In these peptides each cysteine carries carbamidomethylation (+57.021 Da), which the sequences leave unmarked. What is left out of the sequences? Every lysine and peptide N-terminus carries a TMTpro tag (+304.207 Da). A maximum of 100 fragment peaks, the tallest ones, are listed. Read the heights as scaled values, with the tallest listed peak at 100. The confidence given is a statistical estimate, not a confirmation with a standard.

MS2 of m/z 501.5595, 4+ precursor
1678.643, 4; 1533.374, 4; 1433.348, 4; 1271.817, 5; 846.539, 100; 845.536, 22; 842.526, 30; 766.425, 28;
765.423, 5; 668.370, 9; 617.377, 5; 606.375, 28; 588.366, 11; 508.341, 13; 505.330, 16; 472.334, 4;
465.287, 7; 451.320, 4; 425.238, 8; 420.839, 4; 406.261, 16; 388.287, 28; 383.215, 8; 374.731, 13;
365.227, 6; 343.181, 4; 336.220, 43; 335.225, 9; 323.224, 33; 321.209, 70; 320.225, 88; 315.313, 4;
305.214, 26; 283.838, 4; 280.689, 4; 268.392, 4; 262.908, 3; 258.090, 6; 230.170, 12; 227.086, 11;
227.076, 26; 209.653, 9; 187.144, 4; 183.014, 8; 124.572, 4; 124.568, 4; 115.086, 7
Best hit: TVTISKPCGK
Assignment confidence: 0.90
Close rivals: none found
Modifications: only the fixed ones | Chemical formula: C70[13C]21H158N16[15N]6O24S | Monoisotopic mass: 2002.2067 Da | Intensity explained: 18% | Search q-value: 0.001 | From protein: Pleiotrophin (Ptn, P63090) | Residues: 134-143 | Measured neutral mass: 2002.209 Da
Assignments: {"451.320": "y1", "508.341": "y2", "668.370": "y3", "765.423": "y4", "383.215": "y4++", "406.261": "b1", "505.330": "b2", "606.375": "b3", "588.366": "b3-H2O", "305.214": "whole tag"}

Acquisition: The material is from Rattus norvegicus. Conditions of this sample: material: primary neurons. For digestion, trypsin was used. Note that the instrument was Orbitrap Exploris 480. The peak lists were processed by MaxQuant, which moves fragments of known charge to their 1+ m/z.